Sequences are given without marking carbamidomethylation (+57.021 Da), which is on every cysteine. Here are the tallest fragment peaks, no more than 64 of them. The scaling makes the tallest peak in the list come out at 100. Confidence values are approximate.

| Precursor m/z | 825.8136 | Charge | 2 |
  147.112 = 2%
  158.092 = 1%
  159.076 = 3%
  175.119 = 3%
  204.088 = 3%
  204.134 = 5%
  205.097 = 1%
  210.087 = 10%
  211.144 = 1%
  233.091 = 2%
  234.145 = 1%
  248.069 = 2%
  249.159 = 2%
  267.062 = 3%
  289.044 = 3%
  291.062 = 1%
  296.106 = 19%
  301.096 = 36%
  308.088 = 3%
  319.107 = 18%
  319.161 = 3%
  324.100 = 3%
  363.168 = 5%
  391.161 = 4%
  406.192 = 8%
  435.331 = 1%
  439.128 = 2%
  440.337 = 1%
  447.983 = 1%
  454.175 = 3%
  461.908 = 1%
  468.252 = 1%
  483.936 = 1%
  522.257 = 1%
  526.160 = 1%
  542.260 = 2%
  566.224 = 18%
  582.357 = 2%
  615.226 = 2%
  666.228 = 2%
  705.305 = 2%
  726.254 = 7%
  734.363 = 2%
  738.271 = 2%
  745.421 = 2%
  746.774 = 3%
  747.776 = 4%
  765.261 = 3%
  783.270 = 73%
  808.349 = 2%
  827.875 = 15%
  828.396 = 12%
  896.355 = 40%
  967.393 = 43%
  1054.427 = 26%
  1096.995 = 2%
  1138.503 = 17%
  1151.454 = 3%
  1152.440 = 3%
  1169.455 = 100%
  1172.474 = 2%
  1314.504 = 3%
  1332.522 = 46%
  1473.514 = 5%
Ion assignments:
ion	m/z
y1	147.11
y2	204.13
y3	319.16
y4	406.19
y5	566.22
y6	726.25
y7	783.27
y8	896.36
y9	967.39
y10	1054.43
y11	1169.46
y12	1332.52
y13(2+)	746.77
b2	159.08
b3	319.11
y7-18	765.26
y11-18	1151.45
y11-17	1152.44
y12-18	1314.50
y13-17(2+)	738.27
b3-18	301.10
internal-SC	248.07
internal-CY-28	296.11
internal-CY	324.10
internal-CYN[+0.9840]	439.13
internal-SCYN[+0.9840]	526.16
Ranked matches: {"ASCYN[+0.9840]SALGCCSDGK": "confident, 99%"}
Mods: deamidation on N5; Theoretical neutral mass: 1649.6120 Da; Matched intensity: 79%; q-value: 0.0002; Neutral mass: 1649.613 Da

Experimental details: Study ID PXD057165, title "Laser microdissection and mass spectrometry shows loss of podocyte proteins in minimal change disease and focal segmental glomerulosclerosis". The sample was sourced from Homo sapiens. Experimental condition: material: kidney glomeruli (laser-microdissected, FFPE biopsy); clinical group: primary focal segmental glomerulosclerosis. Digestion enzyme: trypsin. Spectra were acquired on Q Exactive.